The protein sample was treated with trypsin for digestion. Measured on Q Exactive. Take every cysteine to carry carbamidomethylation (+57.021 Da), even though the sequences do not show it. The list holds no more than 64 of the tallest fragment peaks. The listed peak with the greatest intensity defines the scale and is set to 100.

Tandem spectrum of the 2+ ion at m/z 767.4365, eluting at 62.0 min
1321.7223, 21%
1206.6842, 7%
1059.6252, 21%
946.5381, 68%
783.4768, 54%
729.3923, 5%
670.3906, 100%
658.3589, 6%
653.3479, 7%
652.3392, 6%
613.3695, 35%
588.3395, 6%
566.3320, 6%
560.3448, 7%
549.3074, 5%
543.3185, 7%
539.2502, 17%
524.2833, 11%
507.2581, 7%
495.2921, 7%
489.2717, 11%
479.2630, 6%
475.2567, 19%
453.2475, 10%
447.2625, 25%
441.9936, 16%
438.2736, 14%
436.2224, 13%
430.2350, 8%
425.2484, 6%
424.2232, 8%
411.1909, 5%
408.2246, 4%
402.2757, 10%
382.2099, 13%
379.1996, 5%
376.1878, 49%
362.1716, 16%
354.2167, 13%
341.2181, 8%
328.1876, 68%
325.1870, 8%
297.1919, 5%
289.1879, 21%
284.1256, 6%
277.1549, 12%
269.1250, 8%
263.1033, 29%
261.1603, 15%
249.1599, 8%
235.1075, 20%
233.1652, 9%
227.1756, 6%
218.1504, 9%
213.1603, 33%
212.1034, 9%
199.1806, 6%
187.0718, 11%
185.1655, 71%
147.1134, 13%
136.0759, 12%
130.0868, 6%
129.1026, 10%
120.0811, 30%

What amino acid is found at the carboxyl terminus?
It is lysine (K).

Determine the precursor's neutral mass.
A neutral mass of 1532.858 Da follows from (m/z − 1.00728) × 2.

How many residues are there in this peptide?
14 amino acid residues.

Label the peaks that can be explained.
670.3906 y7
185.1655 a2
328.1876 b3
946.5381 y9
783.4768 y8
376.1878 internal DFL
613.3695 y6
213.1603 b2
120.0811 F immonium
263.1033 internal DF
447.2625 a4
1059.6252 y10
289.1879 y3
1321.7223 y12
235.1075 internal DF-CO
475.2567 b4
539.2502 internal DFLY
362.1716 internal VDF
261.1603 internal FL
147.1134 y1
382.2099 internal LGPN
136.0759 Y immonium
277.1549 internal LY
129.1026 y1-H2O
402.2757 y4
218.1504 y2
233.1652 internal FL-CO
212.1034 internal PN
325.1870 internal PNI
269.1250 internal GPN
249.1599 internal LY-CO
424.2232 internal FLY
1206.6842 y11
560.3448 a5
130.0868 y1-NH3
588.3395 b5

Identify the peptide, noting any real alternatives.
* LVDFLYLGPNIAAK (prob. 0.99)

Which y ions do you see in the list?
y1, y2, y3, y4, y6, y7, y8, y9, y10, y11 and y12.

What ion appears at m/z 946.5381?
mz=946.5381; ion=y9; description=the last 9 residues (YLGPNIAAK), charge 1+

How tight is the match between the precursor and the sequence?
Error -1.2 ppm vs. calculated m/z 767.4374.